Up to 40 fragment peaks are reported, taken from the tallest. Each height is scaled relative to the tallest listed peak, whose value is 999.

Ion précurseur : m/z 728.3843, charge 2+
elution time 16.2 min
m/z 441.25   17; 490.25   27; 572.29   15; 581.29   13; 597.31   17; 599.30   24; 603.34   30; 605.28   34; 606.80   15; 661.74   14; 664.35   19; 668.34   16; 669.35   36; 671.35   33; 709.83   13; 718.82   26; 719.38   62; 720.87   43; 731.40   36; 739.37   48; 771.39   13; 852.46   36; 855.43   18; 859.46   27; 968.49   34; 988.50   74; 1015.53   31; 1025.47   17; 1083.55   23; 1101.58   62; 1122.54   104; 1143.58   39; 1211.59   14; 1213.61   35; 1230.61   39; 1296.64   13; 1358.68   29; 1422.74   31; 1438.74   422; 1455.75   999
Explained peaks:
  597.31 y5
  668.34 y6 +A
  739.37 y7 +A
  852.46 y8 +L
  1015.53 y9 +Y
  1143.58 y10 +Q
  572.29 y10++
  664.35 y12++ +AI
  441.25 b4
  859.46 b8
  1083.55 b10 +HS
  771.39 b7-NH3
  490.25 b9-NH3++
  719.38 prec-H2O++
  1455.75 prec
Assignment: QAIQYLAAHSPTR - 90%
Modified residues: none
Formula: C64H102N20O19
Theoretical neutral mass: 1454.7630 Da
Intensity explained: 54%
Protein's organism: Periconia digitata
Measured neutral mass: 1454.754 Da
Order not fixed by the main ion series: A2-I3, H9-S10, P11-R13
Likely co-fragmented peptide: VQELEQQLNQTK (2+, m/z 729.38): y5 603.34, y6 731.40, b8 968.49, y8 988.50, y9 1101.58, y10 1230.61, y11 1358.68

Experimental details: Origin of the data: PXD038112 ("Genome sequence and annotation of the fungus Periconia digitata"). The sample was sourced from Periconia digitata. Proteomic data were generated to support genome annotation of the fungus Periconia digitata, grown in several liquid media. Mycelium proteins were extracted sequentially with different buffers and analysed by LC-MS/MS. Sample details: strain: Y3 (CNCM I-4278); material: mycelium. Proteins were subjected to digestion with trypsin. Instrument used: timsTOF Pro.